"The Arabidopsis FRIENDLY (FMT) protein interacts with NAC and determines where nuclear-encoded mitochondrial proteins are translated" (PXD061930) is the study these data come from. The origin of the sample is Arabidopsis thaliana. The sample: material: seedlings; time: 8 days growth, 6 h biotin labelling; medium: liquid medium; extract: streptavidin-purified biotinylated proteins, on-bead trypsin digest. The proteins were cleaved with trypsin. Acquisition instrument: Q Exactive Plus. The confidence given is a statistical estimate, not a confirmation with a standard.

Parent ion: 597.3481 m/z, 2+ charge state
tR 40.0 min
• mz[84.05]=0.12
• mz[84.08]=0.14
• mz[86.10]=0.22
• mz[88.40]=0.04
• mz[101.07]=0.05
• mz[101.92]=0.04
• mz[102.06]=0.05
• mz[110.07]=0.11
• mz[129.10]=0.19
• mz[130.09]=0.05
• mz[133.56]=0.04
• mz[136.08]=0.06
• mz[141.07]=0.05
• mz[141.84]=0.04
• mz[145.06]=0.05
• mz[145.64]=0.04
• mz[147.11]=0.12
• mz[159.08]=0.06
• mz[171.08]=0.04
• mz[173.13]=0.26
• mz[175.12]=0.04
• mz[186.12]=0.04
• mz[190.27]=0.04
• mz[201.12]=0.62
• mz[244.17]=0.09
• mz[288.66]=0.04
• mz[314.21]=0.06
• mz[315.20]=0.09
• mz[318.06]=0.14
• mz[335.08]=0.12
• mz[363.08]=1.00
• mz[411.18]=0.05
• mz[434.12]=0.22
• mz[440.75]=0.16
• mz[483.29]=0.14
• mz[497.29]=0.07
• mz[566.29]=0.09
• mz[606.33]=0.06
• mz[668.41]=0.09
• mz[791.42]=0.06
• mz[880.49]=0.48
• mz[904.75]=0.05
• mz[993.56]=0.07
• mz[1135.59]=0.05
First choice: TVLPDGKPAPAK
Reliability: confident
Runners-up: none in contention
Elemental formula: C54H92N14O16
Calculated monoisotopic mass: 1192.6816 Da
Precursor mass error: +0.1 ppm
Matched intensity: 52%
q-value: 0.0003
Neutral mass: 1192.682 Da
What each peak is:
147.11 y(1)+ +K
315.20 y(3)+ +PA
483.29 y(5)+ +PA
668.41 y(7)+ +GK
880.49 y(9)+ +PD
440.75 y(9)++
993.56 y(10)+ +L
497.29 y(10)++
201.12 b(2)+ +TV
314.21 b(3)+ +L
129.10 y(1)-H2O+
130.09 y(1)-NH3+
791.42 b(8)-NH3+
173.13 a(2)+
186.12 internal-GK
566.29 internal-PDGKPA
84.08 imm(K-NH3)
86.10 imm(L/I)